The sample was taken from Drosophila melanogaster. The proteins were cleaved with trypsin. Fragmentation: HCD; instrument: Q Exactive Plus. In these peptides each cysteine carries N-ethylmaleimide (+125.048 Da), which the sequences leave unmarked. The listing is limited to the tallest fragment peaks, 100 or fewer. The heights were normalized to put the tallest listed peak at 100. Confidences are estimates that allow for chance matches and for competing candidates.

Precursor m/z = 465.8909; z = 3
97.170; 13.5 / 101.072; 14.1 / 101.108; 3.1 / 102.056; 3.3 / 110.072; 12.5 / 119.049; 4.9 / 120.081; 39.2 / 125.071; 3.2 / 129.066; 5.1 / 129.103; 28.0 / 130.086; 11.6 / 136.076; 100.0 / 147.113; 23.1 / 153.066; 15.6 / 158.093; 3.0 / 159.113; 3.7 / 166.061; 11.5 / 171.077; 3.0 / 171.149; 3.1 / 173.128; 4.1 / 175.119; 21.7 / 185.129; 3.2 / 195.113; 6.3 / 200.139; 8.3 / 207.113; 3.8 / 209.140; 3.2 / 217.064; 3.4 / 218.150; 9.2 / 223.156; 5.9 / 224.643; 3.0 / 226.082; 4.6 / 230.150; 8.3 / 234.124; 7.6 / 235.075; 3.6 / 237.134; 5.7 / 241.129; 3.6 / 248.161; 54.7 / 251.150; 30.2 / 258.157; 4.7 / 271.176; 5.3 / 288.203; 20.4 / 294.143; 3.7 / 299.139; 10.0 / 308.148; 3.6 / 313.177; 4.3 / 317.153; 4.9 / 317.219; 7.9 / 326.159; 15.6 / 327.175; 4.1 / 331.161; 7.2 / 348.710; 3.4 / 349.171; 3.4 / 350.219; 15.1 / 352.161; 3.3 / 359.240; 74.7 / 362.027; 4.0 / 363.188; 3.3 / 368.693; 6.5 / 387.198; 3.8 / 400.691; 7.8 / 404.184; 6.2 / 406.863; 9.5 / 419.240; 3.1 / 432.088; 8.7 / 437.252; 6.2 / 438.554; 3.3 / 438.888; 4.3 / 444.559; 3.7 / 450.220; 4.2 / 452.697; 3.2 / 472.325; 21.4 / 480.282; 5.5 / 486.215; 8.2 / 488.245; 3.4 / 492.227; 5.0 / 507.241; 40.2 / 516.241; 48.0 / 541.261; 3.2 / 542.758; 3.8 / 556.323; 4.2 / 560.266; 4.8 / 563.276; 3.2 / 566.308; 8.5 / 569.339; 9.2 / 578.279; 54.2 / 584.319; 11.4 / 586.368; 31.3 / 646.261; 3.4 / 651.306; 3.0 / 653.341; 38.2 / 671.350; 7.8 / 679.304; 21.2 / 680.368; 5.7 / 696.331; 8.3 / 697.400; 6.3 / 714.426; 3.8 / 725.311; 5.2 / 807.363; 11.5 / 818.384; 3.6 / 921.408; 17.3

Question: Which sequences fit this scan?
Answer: IHVSFSM[Oxidation]AGSDTK
Probability: 99%
Other possibilities: none found

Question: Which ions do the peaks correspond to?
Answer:
- y1, 147.113
- y2, 248.161
- y3, 363.188
- y4, 450.220
- y5, 507.241
- y6, 578.279
- y7, 725.311
- b2, 251.150
- b3, 350.219
- b4, 437.252
- b5, 584.319
- b6, 671.350
- b7, 818.384
- y1-H2O, 129.103
- y1-NH3, 130.086
- y2-H2O, 230.150
- y6-H2O, 560.266
- b4-H2O, 419.240
- b5-H2O, 566.308
- b6-H2O, 653.341
- b6-H2O^2, 327.175
- b7-H2O^2, 400.691
- a2, 223.156
- a5, 556.323
- precursor-CH4SO^3, 444.559
- imm. K, 101.108
- imm. H, 110.072
- imm. F, 120.081
Probable co-eluting peptide: TREEYQNIAIR/3 at m/z 464.91, with y1 175.119, b2 258.157, y2 288.203, y3 359.240, b3 387.198, y4 472.325, b4 516.241, y5 586.368, b5 679.304, y6 714.426, b6 807.363, b7 921.408